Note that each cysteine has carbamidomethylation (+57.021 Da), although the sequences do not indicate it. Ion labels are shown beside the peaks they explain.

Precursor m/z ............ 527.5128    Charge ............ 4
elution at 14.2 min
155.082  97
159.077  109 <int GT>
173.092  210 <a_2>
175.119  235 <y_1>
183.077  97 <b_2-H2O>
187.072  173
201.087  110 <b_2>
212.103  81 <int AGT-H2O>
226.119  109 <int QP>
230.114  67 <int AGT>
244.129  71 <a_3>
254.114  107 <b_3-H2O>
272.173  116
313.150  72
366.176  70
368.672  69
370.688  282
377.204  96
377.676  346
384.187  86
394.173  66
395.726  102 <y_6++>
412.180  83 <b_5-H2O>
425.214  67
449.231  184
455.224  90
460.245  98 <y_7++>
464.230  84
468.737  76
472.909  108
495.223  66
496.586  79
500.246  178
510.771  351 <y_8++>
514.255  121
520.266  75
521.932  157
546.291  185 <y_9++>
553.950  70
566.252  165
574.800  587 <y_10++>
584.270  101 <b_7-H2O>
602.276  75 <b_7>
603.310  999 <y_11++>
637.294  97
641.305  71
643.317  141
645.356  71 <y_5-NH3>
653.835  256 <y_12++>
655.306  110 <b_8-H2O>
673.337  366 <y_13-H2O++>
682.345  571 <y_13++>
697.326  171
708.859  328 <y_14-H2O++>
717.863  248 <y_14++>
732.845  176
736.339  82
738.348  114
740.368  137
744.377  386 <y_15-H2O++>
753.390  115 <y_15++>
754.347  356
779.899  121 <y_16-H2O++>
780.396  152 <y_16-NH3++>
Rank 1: EAAGTTAAAGTGGATEQPPRHR
Match confidence: firm
Mods: none; Elemental formula: C85H139N31O32; Calculated monoisotopic mass: 2106.0202 Da; Precursor mass error: +0.9 ppm; Explained intensity: 60%; Cleavages seen: 12 of 21; Neutral mass: 2106.022 Da; Order taken from the database: E1-A2, A3-A7, Q17-H21

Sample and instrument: Sample: Homo sapiens. Sample details: strain: U2OS; treatment: hydroxyurea; time: 24 h; extract: His10-SUMO-2 conjugate purification (denaturing). Peptides were produced with trypsin as the protease. MS2 fragmentation method: HCD.